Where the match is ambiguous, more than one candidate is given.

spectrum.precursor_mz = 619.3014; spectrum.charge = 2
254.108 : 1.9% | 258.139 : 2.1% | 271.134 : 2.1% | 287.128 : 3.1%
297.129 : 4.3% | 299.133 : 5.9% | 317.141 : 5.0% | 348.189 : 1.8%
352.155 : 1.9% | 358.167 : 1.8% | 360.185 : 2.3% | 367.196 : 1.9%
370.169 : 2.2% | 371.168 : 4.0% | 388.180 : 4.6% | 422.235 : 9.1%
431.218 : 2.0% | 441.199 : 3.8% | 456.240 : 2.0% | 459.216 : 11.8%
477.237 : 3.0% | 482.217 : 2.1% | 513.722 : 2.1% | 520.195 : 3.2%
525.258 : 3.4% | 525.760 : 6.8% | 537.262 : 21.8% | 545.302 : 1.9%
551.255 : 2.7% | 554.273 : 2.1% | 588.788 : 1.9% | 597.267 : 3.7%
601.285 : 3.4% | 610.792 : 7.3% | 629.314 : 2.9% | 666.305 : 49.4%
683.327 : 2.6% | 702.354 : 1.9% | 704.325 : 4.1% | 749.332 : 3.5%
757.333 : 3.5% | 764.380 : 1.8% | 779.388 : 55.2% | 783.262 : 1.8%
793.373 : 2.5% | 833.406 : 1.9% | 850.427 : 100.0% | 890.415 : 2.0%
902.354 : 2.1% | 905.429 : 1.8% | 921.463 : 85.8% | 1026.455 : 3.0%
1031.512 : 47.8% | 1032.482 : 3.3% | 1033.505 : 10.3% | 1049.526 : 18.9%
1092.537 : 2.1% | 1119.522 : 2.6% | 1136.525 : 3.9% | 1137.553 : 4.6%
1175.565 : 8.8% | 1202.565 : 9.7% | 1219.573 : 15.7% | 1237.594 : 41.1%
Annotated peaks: 258.139 [y2-17] | 299.133 [b3-18] | 317.141 [b3] | 358.167 [internal SQAA] | 360.185 [a4] | 370.169 [b4-18] | 388.180 [b4] | 422.235 [y3] | 459.216 [b5] | 525.258 [y9^2+] | 537.262 [y4] | 610.792 [parent-17^2+] | 666.305 [y5] | 683.327 [b7-18] | 779.388 [y6] | 833.406 [y7-17] | 850.427 [y7] | 921.463 [y8] | 1031.512 [y9-18] | 1032.482 [y9-17] | 1049.526 [y9] | 1119.522 [y10-17] | 1237.594 [parent]
Top candidate: TSQAAIEDFQK
ID confidence: very strong, 99%
Chemical formula: C53H84N14O20
Calculated monoisotopic mass: 1236.5986 Da
Mass error: -8.4 ppm
Intensity explained: 77%
Backbone bonds with an ion: 7 of 10
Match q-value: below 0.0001
Protein's organism: Periconia digitata
Stretches of unproven order: T1-S2, F9-K11

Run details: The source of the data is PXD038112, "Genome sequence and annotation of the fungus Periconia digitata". The sample was prepared from Periconia digitata. Recorded for this sample: strain: Y3 (CNCM I-4278); material: mycelium. Digested with trypsin. Recorded on timsTOF Pro.